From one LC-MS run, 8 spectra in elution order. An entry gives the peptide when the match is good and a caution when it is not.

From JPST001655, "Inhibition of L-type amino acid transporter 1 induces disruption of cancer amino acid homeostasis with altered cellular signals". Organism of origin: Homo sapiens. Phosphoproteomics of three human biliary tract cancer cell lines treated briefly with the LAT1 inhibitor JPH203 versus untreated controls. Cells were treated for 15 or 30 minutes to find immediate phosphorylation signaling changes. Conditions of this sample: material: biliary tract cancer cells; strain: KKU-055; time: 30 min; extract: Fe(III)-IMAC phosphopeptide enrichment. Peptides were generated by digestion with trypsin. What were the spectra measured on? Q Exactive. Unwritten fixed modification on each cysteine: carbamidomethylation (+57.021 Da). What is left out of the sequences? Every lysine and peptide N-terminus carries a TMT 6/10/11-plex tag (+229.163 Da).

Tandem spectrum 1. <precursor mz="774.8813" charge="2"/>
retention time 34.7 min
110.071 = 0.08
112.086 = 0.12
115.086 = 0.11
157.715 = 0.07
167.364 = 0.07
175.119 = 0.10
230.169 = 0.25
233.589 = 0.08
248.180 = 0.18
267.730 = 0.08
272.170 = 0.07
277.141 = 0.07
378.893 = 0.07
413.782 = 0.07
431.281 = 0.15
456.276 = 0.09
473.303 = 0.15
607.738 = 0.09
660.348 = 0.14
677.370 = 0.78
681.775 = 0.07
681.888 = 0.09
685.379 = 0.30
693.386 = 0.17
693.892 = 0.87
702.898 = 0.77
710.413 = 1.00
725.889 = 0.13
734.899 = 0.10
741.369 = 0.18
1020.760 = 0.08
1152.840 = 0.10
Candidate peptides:
1) SRGPT(+79.97)PPAM(+15.99)GPR - fairly confident
Chemical formula: C59[13C]4H107N19[15N]O21PS; Monoisotopic mass: 1547.7483 Da; Explained intensity: 43%; Protein: MAP7 domain-containing protein 1 (MAP7D1, Q3KQU3); Precursor neutral mass: 1547.748 Da
Fragment annotation: 710.413 = b5-H3PO4; 677.370 = y7-CH4SO; 230.169 = cleaved tag; 741.369 = y7; 473.303 = b2; 725.889 = prec-H3PO4++; 112.086 = imm(R-NH3); 175.119 = y1; 456.276 = b2-NH3; 272.170 = y2

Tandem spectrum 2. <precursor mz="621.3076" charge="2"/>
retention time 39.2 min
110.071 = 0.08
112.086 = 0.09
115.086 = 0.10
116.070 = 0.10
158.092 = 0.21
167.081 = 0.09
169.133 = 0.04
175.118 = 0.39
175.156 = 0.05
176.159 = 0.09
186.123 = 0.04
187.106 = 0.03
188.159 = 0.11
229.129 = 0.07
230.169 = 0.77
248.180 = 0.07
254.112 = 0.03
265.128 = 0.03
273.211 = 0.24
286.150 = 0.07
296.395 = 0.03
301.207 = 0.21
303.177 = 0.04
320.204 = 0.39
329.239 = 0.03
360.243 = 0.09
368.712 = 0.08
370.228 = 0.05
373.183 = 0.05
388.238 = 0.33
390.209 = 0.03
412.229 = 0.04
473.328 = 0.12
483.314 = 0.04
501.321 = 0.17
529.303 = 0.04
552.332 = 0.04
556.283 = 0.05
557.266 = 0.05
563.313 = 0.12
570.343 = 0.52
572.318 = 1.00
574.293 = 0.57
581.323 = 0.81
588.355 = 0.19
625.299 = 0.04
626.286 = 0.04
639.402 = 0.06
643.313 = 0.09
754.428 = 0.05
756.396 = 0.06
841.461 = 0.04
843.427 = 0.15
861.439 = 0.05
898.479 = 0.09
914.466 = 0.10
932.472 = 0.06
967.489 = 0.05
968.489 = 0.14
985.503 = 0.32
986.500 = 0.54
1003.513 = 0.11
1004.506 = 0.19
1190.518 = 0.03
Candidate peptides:
1) ASIS(+79.97)PSSGAR - confident
Chemical formula: C45[13C]4H86N14[15N]O20P; Monoisotopic mass: 1240.6016 Da; Explained intensity: 56%; Protein: Zinc finger protein 101 (ZNF101, Q8IZC7); Precursor neutral mass: 1240.601 Da
Fragment annotation: 572.318 = prec-H3PO4++; 230.169 = cleaved tag; 574.293 = y6; 570.343 = b4-H3PO4; 175.118 = y1; 388.238 = b2; 273.211 = a1; 158.092 = y1-NH3; 301.207 = b1; 501.321 = b3; 843.427 = y9-H3PO4; 473.328 = a3; 898.479 = b8-H3PO4; 112.086 = imm(R-NH3); 360.243 = a2; 643.313 = y7-H3PO4; 286.150 = y3-NH3; 229.129 = y2-NH3; 756.396 = y8-H3PO4; 557.266 = y6-NH3; 754.428 = b6-H3PO4; 370.228 = b2-H2O; 373.183 = y4-NH3; 556.283 = y6-H2O; 841.461 = b7-H3PO4; 303.177 = y3; 483.314 = b3-H2O; 390.209 = y4

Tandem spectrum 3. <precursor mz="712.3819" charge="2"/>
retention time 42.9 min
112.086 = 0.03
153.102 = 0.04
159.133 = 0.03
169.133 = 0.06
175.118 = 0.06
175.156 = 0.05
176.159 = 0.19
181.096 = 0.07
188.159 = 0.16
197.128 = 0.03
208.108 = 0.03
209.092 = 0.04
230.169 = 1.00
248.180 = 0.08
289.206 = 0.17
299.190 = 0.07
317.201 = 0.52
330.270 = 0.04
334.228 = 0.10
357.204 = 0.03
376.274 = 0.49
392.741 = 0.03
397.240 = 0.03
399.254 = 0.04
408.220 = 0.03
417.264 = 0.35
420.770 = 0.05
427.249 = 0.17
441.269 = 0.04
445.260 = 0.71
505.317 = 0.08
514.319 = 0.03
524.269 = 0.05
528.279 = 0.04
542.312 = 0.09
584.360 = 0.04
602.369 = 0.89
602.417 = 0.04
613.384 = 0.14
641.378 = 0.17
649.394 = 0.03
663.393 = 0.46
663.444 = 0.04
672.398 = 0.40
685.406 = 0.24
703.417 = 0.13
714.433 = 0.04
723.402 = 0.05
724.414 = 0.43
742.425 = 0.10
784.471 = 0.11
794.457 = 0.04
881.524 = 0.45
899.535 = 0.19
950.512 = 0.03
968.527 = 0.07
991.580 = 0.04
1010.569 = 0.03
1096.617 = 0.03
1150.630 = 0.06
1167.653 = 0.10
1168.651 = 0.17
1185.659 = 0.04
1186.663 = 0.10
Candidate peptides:
1) SQPVT(+79.97)PEK - confident
Chemical formula: C54[13C]8H105N12[15N]2O21P; Monoisotopic mass: 1422.7525 Da; Explained intensity: 69%; Protein: Telomeric repeat-binding factor 1 (TERF1, P54274); Precursor neutral mass: 1422.749 Da
Fragment annotation: 230.169 = cleaved tag; 602.369 = y3; 445.260 = b2; 317.201 = b1; 376.274 = y1; 663.393 = prec-H3PO4++; 881.524 = y6-H3PO4; 724.414 = b5-H3PO4; 417.264 = a2; 685.406 = y4-H3PO4; 289.206 = a1; 427.249 = b2-H2O; 641.378 = b4; 613.384 = a4; 784.471 = y5-H3PO4; 542.312 = b3; 505.317 = y2; 169.133 = internal PV-CO; 584.360 = y3-H2O; 441.269 = y6-H3PO4++; 514.319 = a3; 950.512 = b7-H3PO4; 392.741 = y5-H3PO4++; 197.128 = internal PV

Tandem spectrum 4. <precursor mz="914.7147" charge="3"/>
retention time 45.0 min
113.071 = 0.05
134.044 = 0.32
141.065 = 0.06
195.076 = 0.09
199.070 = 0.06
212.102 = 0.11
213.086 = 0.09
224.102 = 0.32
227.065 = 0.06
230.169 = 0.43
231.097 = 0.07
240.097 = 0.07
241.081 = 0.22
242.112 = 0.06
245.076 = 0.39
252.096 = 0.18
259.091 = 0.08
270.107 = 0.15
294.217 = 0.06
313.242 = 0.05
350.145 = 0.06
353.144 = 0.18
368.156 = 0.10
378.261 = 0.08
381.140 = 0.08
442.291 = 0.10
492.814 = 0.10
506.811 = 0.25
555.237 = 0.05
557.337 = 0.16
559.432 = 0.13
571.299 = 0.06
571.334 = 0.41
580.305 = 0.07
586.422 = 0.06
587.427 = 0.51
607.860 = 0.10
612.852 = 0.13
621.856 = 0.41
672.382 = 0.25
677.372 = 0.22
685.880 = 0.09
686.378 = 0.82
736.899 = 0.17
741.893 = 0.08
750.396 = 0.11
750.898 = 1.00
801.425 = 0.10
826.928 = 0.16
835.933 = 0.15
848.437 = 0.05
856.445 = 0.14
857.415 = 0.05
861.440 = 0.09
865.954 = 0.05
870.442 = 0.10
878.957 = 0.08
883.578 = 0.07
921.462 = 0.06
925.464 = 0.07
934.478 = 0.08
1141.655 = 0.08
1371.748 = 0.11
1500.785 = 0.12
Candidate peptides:
1) KPAQEETEETS(+79.97)SQES(+79.97)AEED - leaning
2) KPAQEETEETS(+79.97)S(+79.97)QESAEED - doubtful
3) KPAQEETEET(+79.97)SSQES(+79.97)AEED - doubtful
4) KPAQEETEETSS(+79.97)QES(+79.97)AEED - doubtful
Too few site-determining ions to place the modification firmly.
Protein: High mobility group protein HMGI-C (HMGA2, P52926); Precursor neutral mass: 2741.122 Da
Fragment annotation under the best match: 750.898 = b9++; 686.378 = b8++; 587.427 = b1; 230.169 = cleaved tag; 621.856 = b7++; 571.334 = b6++; 245.076 = y2-H2O; 134.044 = y1; 506.811 = b5++; 677.372 = b8-H2O++; 241.081 = internal EE-H2O; 835.933 = b11-H3PO4++; 559.432 = a1; 612.852 = b7-H2O++; 1500.785 = b9; 1371.748 = b8; 442.291 = b4++; 801.425 = b10++; 213.086 = internal ET-H2O; 741.893 = b9-H2O++; 378.261 = b3++; 259.091 = internal EE; 1141.655 = b6; 883.578 = b4; 231.097 = internal ET; 294.217 = b1++; 555.237 = internal PAQEE

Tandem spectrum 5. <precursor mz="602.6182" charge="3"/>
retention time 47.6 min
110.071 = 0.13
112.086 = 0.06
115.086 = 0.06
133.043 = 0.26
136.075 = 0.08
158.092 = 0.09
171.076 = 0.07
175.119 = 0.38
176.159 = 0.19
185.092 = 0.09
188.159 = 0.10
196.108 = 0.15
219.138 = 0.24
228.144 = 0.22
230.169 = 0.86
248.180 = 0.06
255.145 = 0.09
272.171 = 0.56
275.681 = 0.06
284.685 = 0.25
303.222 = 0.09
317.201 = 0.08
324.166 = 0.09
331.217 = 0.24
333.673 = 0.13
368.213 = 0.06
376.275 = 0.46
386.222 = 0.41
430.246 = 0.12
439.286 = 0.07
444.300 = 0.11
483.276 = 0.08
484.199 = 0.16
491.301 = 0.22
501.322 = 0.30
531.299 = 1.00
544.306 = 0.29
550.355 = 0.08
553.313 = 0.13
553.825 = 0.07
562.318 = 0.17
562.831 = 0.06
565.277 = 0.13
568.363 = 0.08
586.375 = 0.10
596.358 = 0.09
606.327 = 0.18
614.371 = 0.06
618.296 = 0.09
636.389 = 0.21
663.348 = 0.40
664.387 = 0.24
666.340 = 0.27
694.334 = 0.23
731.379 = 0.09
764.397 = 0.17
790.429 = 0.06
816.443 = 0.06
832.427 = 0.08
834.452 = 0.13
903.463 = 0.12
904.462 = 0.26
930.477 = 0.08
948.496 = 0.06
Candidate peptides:
1) SS(+79.97)PICSTTGDDK - confident
Chemical formula: C65[13C]8H123N16[15N]2O30PS; Monoisotopic mass: 1804.8320 Da; Explained intensity: 33%; Protein: A-kinase anchor protein 13 (AKAP13, Q12802); Precursor neutral mass: 1804.833 Da
Fragment annotation: 230.169 = cleaved tag; 376.275 = y1; 386.222 = b2-H3PO4; 663.348 = y4; 666.340 = a4; 133.043 = imm(C(cam)); 694.334 = b4; 491.301 = y2; 606.327 = y3; 764.397 = y5; 484.199 = b2; 596.358 = b4-H3PO4; 483.276 = b3-H3PO4; 317.201 = b1

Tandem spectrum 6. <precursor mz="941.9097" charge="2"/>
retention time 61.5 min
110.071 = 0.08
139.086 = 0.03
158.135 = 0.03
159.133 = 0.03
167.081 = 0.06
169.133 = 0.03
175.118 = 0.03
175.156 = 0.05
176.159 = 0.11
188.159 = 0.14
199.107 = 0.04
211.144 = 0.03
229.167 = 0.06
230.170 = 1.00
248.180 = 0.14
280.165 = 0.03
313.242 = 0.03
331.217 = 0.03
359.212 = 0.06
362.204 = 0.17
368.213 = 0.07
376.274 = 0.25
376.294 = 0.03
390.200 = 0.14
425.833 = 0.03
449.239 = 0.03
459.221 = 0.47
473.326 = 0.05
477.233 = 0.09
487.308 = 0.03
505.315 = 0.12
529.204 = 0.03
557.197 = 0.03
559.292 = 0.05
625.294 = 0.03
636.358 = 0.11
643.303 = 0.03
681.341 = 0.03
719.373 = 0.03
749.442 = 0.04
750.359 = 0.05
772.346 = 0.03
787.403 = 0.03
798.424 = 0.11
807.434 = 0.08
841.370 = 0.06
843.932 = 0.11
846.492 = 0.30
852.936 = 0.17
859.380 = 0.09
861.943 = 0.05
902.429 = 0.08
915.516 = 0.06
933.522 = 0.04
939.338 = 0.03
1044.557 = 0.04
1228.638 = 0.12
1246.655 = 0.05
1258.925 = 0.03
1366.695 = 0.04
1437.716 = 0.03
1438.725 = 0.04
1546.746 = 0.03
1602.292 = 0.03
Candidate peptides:
1) CS(+79.97)PSES(+79.97)PLMEK - confident
Chemical formula: C67[13C]8H127N15[15N]2O30P2S2; Monoisotopic mass: 1881.8061 Da; Explained intensity: 54%; Protein: Sodium-dependent phosphate transporter 1 (SLC20A1, Q8WUM9); Precursor neutral mass: 1881.805 Da
Fragment annotation: 230.170 = cleaved tag; 459.221 = b2-H3PO4; 846.492 = y5; 376.274 = y1; 362.204 = a1; 390.200 = b1; 505.315 = y2; 1228.638 = y9-H3PO4; 636.358 = y3; 915.516 = y6-H3PO4; 749.442 = y4; 1044.557 = y7-H3PO4; 939.338 = b6-H3PO4; 557.197 = b2; 643.303 = b4-H3PO4; 772.346 = b5-H3PO4; 529.204 = a2; 487.308 = y2-H2O

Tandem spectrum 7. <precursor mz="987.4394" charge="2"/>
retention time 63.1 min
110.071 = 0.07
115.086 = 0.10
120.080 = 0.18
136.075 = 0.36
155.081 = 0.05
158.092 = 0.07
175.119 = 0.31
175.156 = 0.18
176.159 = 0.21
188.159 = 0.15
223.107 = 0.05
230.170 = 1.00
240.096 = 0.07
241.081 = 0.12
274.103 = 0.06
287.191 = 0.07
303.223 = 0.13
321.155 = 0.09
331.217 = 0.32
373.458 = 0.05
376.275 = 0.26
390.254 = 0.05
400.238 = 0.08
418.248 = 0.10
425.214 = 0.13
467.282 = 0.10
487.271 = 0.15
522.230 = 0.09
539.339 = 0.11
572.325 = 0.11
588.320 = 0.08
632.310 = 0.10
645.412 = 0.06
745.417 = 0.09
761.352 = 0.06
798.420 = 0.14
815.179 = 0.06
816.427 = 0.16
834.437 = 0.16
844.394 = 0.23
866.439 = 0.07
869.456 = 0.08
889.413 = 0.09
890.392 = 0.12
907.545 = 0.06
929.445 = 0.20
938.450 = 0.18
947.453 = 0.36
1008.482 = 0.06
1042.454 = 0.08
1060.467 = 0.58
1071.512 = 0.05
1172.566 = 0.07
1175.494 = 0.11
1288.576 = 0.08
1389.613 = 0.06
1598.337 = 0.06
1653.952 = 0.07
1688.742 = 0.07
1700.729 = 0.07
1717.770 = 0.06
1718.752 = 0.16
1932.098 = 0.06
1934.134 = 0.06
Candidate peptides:
1) TSS(+79.97)TLDSEGTFNSYR - fairly confident
2) TSST(+79.97)LDSEGTFNSYR - doubtful
Too few site-determining ions to place the modification firmly.
Chemical formula: C77[13C]4H126N20[15N]O34P; Monoisotopic mass: 1972.8618 Da; Explained intensity: 51%; Protein: TBC1 domain family member 5 (TBC1D5, Q92609); Precursor neutral mass: 1972.864 Da
Fragment annotation under the best match: 230.170 = cleaved tag; 1060.467 = y9; 136.075 = imm(Y); 331.217 = b1; 175.119 = y1; 844.394 = y7; 120.080 = imm(F); 938.450 = prec-H3PO4++; 816.427 = b6-H3PO4; 487.271 = b3-H3PO4; 303.223 = a1; 425.214 = y3; 1175.494 = y10; 418.248 = b2; 321.155 = y2-NH3; 522.230 = y4-NH3; 1042.454 = y9-H2O; 588.320 = b4-H3PO4; 400.238 = b2-H2O; 158.092 = y1-NH3; 274.103 = internal SEG; 390.254 = a2

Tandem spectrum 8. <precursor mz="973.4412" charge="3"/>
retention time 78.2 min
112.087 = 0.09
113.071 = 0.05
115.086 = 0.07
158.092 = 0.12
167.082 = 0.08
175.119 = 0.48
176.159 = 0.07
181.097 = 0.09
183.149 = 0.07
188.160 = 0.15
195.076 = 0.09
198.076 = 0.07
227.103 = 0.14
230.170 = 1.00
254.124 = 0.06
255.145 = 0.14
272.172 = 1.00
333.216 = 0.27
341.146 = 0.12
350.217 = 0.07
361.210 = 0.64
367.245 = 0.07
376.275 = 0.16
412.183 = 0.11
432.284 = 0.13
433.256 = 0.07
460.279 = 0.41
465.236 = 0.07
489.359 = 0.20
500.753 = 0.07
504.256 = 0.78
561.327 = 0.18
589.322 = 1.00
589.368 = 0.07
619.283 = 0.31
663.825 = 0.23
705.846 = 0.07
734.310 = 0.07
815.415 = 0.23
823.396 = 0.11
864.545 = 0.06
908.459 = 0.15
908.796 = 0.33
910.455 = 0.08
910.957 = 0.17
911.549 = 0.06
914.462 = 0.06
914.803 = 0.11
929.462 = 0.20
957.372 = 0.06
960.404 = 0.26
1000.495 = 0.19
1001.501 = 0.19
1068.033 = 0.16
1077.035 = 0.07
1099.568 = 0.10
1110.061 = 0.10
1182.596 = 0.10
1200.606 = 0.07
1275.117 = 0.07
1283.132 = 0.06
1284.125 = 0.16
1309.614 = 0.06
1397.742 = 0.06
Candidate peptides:
1) MVEPENAVTIT(+79.97)PLRPEDDYS(+79.97)PR - fairly confident
Chemical formula: C117[13C]4H195N30[15N]O46P2S; Monoisotopic mass: 2917.3173 Da; Explained intensity: 72%; Protein: Protein scribble homolog (SCRIB, Q14160); Precursor neutral mass: 2917.302 Da
Fragment annotation: 230.170 = cleaved tag; 589.322 = b3; 272.172 = y2; 504.256 = y4-H3PO4; 361.210 = b1; 175.119 = y1; 460.279 = b2; 619.283 = y5-H3PO4; 333.216 = a1; 960.404 = y8-H3PO4; 663.825 = y11-H3PO4++; 815.415 = b5; 929.462 = b6; 1001.501 = b7 iso1; 1000.495 = b7; 561.327 = a3; 255.145 = y2-NH3; 227.103 = internal EP; 432.284 = a2; 341.146 = internal PEN; 158.092 = y1-NH3; 412.183 = internal PENA; 1099.568 = b8; 1182.596 = b9-H2O; 1110.061 = b18-H3PO4++; 112.087 = imm(R-NH3); 367.245 = internal PLR; 734.310 = y6-H3PO4; 1200.606 = b9